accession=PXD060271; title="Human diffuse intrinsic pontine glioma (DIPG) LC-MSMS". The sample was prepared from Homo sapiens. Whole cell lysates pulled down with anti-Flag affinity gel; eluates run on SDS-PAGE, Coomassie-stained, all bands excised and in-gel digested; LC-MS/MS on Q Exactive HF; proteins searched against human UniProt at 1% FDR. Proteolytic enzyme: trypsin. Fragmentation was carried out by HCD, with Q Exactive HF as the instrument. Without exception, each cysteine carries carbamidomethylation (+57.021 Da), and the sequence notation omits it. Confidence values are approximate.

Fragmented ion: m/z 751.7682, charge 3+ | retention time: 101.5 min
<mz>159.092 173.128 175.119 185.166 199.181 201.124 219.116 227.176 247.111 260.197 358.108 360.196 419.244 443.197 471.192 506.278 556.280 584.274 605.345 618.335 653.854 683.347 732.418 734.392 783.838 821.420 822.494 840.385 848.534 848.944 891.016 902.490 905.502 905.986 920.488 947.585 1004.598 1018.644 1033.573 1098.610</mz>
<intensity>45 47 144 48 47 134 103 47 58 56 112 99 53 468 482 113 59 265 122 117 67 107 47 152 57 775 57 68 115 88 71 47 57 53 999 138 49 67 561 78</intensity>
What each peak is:
- 219.116: a2
- 247.111: b2
- 260.197: y2
- 360.196: b3
- 618.335: b10²⁺
- 653.854: b11²⁺
- 822.494: b7
- 848.534: y8
- 848.944: b15²⁺
- 891.016: y16²⁺
- 905.502: b16²⁺
- 947.585: y9
- 1018.644: y10
- 1098.610: b9
Interpretation: M(ox)VLLHVLFEHAVGYALLALK
Match probability: 99%
Formula: C108H173N25O25S | Calculated monoisotopic mass: 2252.2755 Da | Precursor mass error: +3.2 ppm | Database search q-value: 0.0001 | Neutral mass: 2252.283 Da